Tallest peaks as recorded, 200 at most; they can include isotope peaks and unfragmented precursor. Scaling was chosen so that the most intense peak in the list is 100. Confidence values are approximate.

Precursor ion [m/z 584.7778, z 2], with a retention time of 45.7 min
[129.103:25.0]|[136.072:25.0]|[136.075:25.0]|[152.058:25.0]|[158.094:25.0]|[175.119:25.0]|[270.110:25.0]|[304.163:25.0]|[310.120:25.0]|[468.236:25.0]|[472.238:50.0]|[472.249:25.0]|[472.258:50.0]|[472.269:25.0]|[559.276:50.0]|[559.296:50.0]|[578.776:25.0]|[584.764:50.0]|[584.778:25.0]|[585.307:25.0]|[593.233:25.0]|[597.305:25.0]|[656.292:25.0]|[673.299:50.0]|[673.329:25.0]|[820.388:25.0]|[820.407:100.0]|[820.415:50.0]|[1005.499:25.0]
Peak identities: 175.119 y1 +R, 304.163 y2 +E, 472.249 y4 +PA, 559.276 y5 +S, 673.329 y6 +N, 820.388 y7 +F, 158.094 y1-NH3, 656.292 y6-NH3, 593.233 b5-NH3, 136.075 immonium Y
First choice: YGQFNSPAER [firm, 99%]
Modified residues: none; Molecular formula: C51H73N15O17; Precursor mass error: +8.7 ppm; Bond coverage: 6 of 9; Protein match: Glutathione S-transferase (CHLRE_15g636750v5, A0A2K3CWI2)

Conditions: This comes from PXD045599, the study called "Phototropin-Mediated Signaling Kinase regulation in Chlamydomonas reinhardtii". Sample organism: Chlamydomonas reinhardtii. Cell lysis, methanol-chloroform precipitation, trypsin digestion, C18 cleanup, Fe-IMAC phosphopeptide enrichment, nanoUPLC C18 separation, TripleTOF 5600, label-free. Digested with trypsin. MS/MS acquired on TripleTOF 5600.